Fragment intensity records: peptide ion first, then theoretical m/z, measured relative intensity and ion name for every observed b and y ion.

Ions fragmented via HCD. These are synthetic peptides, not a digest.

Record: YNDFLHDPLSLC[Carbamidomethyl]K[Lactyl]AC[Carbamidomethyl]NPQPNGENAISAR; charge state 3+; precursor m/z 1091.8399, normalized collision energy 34
-----
175.119;296 y1
333.188;205 y3
446.272;103 y4
514.760;111 y10²⁺
631.352;144 y6
790.352;80 b6
817.416;109 y8
905.379;224 b7
1028.512;999 y10
1115.516;166 b9
1253.623;440 y12
1315.632;92 b11
1367.666;100 y13
-----

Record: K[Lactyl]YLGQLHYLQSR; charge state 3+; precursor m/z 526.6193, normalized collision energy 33
-----
175.119;158 y1
262.151;84 y2
364.187;179 b2
390.210;198 y3
402.212;381 y6²⁺
456.751;31 b7²⁺
458.754;160 y7²⁺
477.271;106 b3
503.294;415 y4
522.783;30 y8²⁺
551.294;619 y9²⁺
607.836;878 y10²⁺
666.357;999 y5
689.367;361 y11²⁺
775.435;30 b6
803.416;821 y6
916.500;305 y7
1044.558;37 y8
1101.580;209 y9
-----

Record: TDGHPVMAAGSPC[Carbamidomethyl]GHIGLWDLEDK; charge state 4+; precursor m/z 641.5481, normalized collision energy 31
-----
147.113;288 y1
217.082;182 b2
262.140;495 y2
304.145;199 b6²⁺
369.666;102 b7²⁺
391.182;410 y3
403.190;22 y6²⁺
405.184;193 b8²⁺
409.212;41 y10³⁺
411.162;317 b4
440.703;69 b9²⁺
469.213;42 b10²⁺
481.563;6 y12³⁺
504.266;302 y4
508.215;97 b5
512.729;8 b11²⁺
513.914;211 y13³⁺
530.238;4 b16³⁺
542.924;32 y14³⁺
544.785;5 y9²⁺
549.245;5 b17³⁺
607.283;528 b6
609.289;33 y17³⁺
613.314;41 y10²⁺
619.293;274 y5
641.825;379 y11²⁺
718.343;45 y20³⁺
721.840;120 y12²⁺
738.311;499 b15²⁺
738.324;499 b7
770.367;999 y13²⁺
783.037;23 y22³⁺
805.373;272 y6
806.360;131 b23³⁺
809.361;554 b8
813.883;56 y14²⁺
821.379;25 y23³⁺
842.393;358 y15²⁺
877.912;197 y16²⁺
879.906;21 b18²⁺
880.398;123 b9
913.431;71 y17²⁺
918.457;85 y7
937.420;199 b10
975.478;486 y8
978.951;38 y18²⁺
1024.452;73 b11
1028.485;3 y19²⁺
1030.459;5 b20²⁺
1077.011;40 y20²⁺
1088.562;160 y9
1151.523;7 b22²⁺
1225.621;74 y10
1231.565;2 y23²⁺
1282.643;119 y11
1442.673;20 y12
1539.726;28 y13
1683.780;9 y15
1754.817;7 y16
-----

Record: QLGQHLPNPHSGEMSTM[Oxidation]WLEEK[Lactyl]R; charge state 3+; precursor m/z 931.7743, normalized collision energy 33
-----
175.119;931 y1
242.150;328 b2
299.171;205 b3
1079.519;999 y7
1180.567;498 y8
1209.612;321 b11
1526.717;271 b14
-----

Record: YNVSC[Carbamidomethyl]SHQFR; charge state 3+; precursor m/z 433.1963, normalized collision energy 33
-----
175.119;736 y1
278.114;328 b2
294.156;204 y4²⁺
322.187;229 y2
337.672;123 y5²⁺
417.687;250 y6²⁺
450.246;500 y3
461.203;606 y7²⁺
510.738;71 y8²⁺
587.305;436 y4
674.337;810 y5
834.368;470 y6
921.400;999 y7
-----